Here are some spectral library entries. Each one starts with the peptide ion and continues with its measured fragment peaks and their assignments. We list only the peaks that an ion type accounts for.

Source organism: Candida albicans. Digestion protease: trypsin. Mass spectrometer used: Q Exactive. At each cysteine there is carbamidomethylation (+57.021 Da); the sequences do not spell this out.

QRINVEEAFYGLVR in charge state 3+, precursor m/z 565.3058
120.081 84 immonium F
136.076 39 immonium Y
143.117 6 internal-GL-CO
171.113 5 internal-GL
175.119 27 y1
201.124 15 internal-VE-CO
229.118 5 internal-VE
257.161 5 y2-NH3
274.188 6 y2
444.293 73 y4
495.269 7 b4-NH3
512.297 40 b4
582.809 6 y10-H2O++
590.328 5 y5-NH3
607.357 100 y5
611.365 39 b5
712.412 8 a6
737.393 11 y6-NH3
740.407 44 b6
754.427 62 y6
825.463 45 y7
851.435 9 b7-H2O
869.446 47 b7
912.496 15 a8
923.457 5 b8-NH3
940.482 46 b8
954.505 49 y8
1059.562 7 a9
1083.543 8 y9
1087.560 16 b9
Probability: 99%

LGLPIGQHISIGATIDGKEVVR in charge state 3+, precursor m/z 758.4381
171.112 3 b2
175.119 3 y1
183.149 5 internal-LP-CO
187.144 2 internal-TI-CO
201.123 2 internal-IS
211.144 3 internal-LP
215.139 2 internal-TI
268.166 3 internal-GLP
323.146 2 internal-GQH
344.211 3 y6++
373.256 2 y3
396.224 2 internal-PIGQ
401.727 3 y7++
436.231 3 internal-IGQH
458.271 2 y8++
502.301 5 y4
533.286 6 internal-PIGQH
572.823 2 y11++
646.367 6 internal-PIGQHI
687.414 26 y6
729.421 2 y14++
802.443 29 y7
816.461 5 b8
915.530 10 y8
929.557 2 b9
938.523 2 y18-NH3++
947.026 2 y18++
1016.582 3 b10
1144.625 27 y11
1257.731 6 b13
1344.752 37 y13
1457.847 3 y14
1594.896 17 y15
1779.986 20 y17
1972.099 9 y19-H2O
1990.103 100 y19
Probability: 99%

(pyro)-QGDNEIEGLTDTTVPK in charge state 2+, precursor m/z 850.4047
129.102 10 y1-H2O
147.113 8 y1
217.082 4 internal-TD
226.155 11 y2-H2O
244.166 69 y2
284.088 6 b3
300.156 4 internal-IEG
343.234 7 y3
370.136 8 a4
380.121 4 b4-H2O
381.104 9 b4-NH3
398.131 16 b4
509.162 6 b5-H2O
510.146 13 b5-NH3
527.173 100 b5
545.332 8 y5
612.265 4 a6
623.233 8 b6-NH3
640.257 11 b6
660.356 10 y6
752.273 5 b7-NH3
761.405 23 y7
809.301 4 b8-NH3
826.319 7 b8
874.486 7 y8
931.509 42 y9
1042.547 11 y10-H2O
1060.551 48 y10
1173.635 25 y11
Probability: 99%

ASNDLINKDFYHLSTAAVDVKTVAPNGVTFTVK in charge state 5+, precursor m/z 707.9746
147.113 30 y1
347.229 22 y3
388.147 15 b4
494.298 20 y4
501.229 15 b5
595.346 100 y5
751.439 17 y7
945.506 18 y9-NH3
971.483 16 b9
1038.498 36 b19++
1281.611 27 b11
1531.755 25 b13
1618.797 21 b14
1861.910 55 b17
1960.979 17 b18
2076.011 51 b19
2175.074 43 b20
Probability: 99%

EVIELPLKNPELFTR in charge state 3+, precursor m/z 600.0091
175.119 14 y1
201.123 42 a2
229.119 16 b2
324.192 15 b3-H2O
339.239 10 internal-PLK
423.236 12 y3
536.321 26 y4
762.416 100 y6
859.430 14 y7-NH3
876.459 81 y7
1004.563 34 y8
1117.636 11 y9
1214.692 80 y10
1327.767 21 y11
Probability: 99%